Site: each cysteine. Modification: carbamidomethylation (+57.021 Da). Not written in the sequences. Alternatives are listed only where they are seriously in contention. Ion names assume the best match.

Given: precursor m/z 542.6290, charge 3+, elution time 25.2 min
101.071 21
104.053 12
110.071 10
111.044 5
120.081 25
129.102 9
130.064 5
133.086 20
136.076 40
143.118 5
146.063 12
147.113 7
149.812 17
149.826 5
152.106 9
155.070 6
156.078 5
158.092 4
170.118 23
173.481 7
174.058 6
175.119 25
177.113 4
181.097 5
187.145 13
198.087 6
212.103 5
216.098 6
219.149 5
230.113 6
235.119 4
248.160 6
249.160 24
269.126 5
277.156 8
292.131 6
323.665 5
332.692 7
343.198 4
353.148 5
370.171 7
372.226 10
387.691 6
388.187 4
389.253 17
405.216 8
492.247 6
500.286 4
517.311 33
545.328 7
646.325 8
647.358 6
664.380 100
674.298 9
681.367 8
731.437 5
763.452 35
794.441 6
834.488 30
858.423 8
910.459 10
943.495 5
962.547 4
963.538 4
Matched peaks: y1 +R (175.119) | y2 +K[+86.0368] (389.253) | y3 +Q (517.311) | y4 +F (664.380) | y4^2+ (332.692) | y5 +V (763.452) | y6 +A (834.488) | y7 +Q (962.547) | b2 +LY (277.156) | b3 +Q (405.216) | b4 +S (492.247) | y1-NH3 (158.092) | y2-NH3 (372.226) | y3-NH3 (500.286) | y4-NH3 (647.358) | b3-NH3 (388.187) | b6-H2O (646.325) | a2 (249.160) | QS-H2O internal (198.087) | TQ-H2O internal (212.103) | QS internal (216.098) | TQ internal (230.113) | YQ internal (292.131) | QK[+86.0368] internal (343.198) | imm(Q) (101.071) | imm(F) (120.081) | imm(Y) (136.076)
Best hit: LYQSATQAVFQK[+86.0368]R
Chance of being right: 90%
Could also be: none
Modifications: hydroxyisobutyrylation on K12
Calculated monoisotopic mass: 1624.8573 Da
Explained intensity: 61%
Bond coverage: 10 of 12
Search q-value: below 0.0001
Species: Mus musculus
Neutral mass: 1624.865 Da

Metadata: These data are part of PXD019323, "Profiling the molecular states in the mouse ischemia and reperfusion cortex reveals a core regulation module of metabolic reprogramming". Sample: Mus musculus. The enzyme used for digestion was trypsin. Acquisition: HCD on Q Exactive Plus.